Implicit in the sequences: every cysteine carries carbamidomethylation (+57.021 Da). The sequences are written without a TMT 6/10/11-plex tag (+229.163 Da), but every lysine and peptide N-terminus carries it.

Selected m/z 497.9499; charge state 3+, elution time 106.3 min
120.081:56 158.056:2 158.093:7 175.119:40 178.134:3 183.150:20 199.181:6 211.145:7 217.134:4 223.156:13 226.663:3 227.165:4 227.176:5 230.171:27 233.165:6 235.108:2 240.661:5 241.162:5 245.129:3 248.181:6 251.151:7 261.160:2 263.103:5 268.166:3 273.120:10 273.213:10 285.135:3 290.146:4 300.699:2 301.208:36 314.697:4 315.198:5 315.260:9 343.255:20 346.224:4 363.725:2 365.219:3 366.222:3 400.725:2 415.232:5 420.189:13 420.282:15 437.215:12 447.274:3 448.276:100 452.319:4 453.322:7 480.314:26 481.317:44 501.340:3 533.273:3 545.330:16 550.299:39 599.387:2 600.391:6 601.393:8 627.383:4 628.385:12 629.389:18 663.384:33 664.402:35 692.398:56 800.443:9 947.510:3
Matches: {"AFPFHIIFDR": 0.99}
Elemental formula: C71[13C]4H107N16[15N]O15 | Calculated mass: 1490.8237 Da | Bonds covered: 9 of 9 | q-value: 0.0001 | Source protein: Guanylate cyclase soluble subunit beta-1 (Gucy1b1, O54865) | Residues: 216-225 | Organism: Mus musculus | Order not fixed by the main ion series: none
Peak labels: [(120.081, "imm. F"), (158.093, "y1-NH3"), (175.119, "y1"), (199.181, "int II-CO"), (217.134, "int FP-CO"), (223.156, "int HI-CO"), (227.176, "int II"), (230.171, "cleaved tag"), (233.165, "int IF-CO"), (235.108, "int FD-CO"), (245.129, "int FP"), (251.151, "int HI"), (261.160, "int IF"), (263.103, "int FD"), (273.120, "y2-NH3"), (273.213, "a1"), (285.135, "int FH"), (290.146, "y2"), (301.208, "b1"), (400.725, "y6++"), (415.232, "b5++"), (420.189, "y3-NH3"), (420.282, "a2"), (437.215, "y3"), (448.276, "b2"), (533.273, "y4-NH3"), (545.330, "b3"), (550.299, "y4"), (663.384, "y5"), (664.402, "a4"), (692.398, "b4"), (800.443, "y6"), (947.510, "y7")]

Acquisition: Material from Mus musculus was analysed. Conditions of this sample: material: spinal cord, Triton X-100 insoluble fraction; extract: 0.5% Triton X-100 insoluble fraction. Cleaved with trypsin. Acquisition was done on Orbitrap Fusion Lumos.